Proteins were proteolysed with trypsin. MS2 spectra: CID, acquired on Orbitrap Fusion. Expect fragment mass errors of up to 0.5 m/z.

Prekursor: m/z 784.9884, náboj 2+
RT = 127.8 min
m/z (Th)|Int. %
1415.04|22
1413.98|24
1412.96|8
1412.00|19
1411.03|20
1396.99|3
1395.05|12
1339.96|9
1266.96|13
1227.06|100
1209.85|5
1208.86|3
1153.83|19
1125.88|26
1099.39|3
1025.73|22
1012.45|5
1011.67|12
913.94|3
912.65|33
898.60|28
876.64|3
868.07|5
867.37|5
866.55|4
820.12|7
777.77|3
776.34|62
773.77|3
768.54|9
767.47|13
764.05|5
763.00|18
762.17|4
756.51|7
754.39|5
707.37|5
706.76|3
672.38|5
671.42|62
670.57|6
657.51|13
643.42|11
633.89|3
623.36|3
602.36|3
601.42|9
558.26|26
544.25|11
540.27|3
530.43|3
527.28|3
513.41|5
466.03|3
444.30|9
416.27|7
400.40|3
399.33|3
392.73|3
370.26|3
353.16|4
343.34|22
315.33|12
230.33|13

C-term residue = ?
Residue: arginine (R).

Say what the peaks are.
544.25 is y4 | 657.51 is y5 | 898.60 is y7 | 1011.67 is y8 | 1125.88 is y9 | 1227.06 is y10 | 343.34 is b1 | 444.30 is b2 | 558.26 is b3 | 671.42 is b4 | 912.65 is b6 | 1025.73 is b7 | 1153.83 is b8 | 1266.96 is b9 | 1395.05 is b10 | 399.33 is y3-17 | 527.28 is y4-17 | 1208.86 is y10-18 | 1209.85 is y10-17 | 540.27 is b3-18 | 315.33 is a1 | 530.43 is a3 | 643.42 is a4 | 756.51 is a5 | 767.47 is b5-17 or y6-18 | 776.34 is p-18^2 | 672.38 is b4 iso1

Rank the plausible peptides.
(tmt)-ITNLIQLQLQR
Estimated confidence: confident

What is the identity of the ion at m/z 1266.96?
The peak at m/z 1266.96 comes from b9, that is, the first 9 residues (ITNLIQLQL), charge 1+.

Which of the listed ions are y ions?
y4, y5, y7, y8, y9 and y10.